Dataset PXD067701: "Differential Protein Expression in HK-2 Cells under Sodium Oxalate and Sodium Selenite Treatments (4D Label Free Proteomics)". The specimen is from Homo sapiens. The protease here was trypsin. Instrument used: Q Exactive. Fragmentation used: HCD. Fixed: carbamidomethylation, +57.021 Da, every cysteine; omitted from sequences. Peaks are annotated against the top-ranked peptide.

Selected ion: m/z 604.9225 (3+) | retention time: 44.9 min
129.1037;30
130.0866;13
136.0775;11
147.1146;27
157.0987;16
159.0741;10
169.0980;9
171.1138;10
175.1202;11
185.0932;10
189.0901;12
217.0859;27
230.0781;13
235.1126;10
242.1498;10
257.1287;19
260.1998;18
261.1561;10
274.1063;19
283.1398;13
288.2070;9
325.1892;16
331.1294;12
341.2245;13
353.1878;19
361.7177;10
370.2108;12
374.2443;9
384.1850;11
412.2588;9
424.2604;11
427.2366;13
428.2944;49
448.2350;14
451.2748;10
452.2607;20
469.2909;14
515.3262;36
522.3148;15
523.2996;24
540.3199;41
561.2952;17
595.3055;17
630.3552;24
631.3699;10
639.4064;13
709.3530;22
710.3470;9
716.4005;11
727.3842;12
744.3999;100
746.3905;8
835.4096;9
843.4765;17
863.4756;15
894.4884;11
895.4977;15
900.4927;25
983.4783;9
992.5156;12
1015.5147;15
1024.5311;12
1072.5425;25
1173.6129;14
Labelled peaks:
  175.1202 y1
  448.2350 y3
  595.3055 y4
  709.3530 y5
First choice: CPNPTCENMNFSWR
Probability correct: 90%
Mods: only the fixed ones
Theoretical neutral mass: 1811.7178 Da
Share of listed intensity explained: 6%
Backbone bonds with an ion: 4 of 13